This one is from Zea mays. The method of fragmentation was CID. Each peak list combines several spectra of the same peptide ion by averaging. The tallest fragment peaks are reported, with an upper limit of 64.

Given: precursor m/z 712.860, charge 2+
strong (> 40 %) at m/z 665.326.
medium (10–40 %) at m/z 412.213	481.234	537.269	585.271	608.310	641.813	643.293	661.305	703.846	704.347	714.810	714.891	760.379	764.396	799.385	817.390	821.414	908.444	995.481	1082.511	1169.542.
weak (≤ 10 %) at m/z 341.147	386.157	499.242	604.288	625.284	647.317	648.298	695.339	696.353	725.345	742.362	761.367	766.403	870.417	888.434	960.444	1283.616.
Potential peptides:
  AALSSSSGVGAPVHAN (99%)
Modified residues: none
Residues whose order the peaks leave open: P12-V13, H14-N16
What each peak is:
341.147  y3
412.213  b5-H2O
499.242  b6-H2O
537.269  y5
585.271  y13^2+
604.288  b7
608.310  y6
641.813  y14^2+
643.293  b8-H2O
648.298  y7-NH3
661.305  b8
665.326  y7
703.846  precursor-H2O^2+
704.347  precursor-NH3^2+
742.362  b9-H2O
760.379  b9
764.396  y8
799.385  b10-H2O
817.390  b10
821.414  y9
870.417  b11-H2O
888.434  b11
908.444  y10
995.481  y11
1082.511  y12
1169.542  y13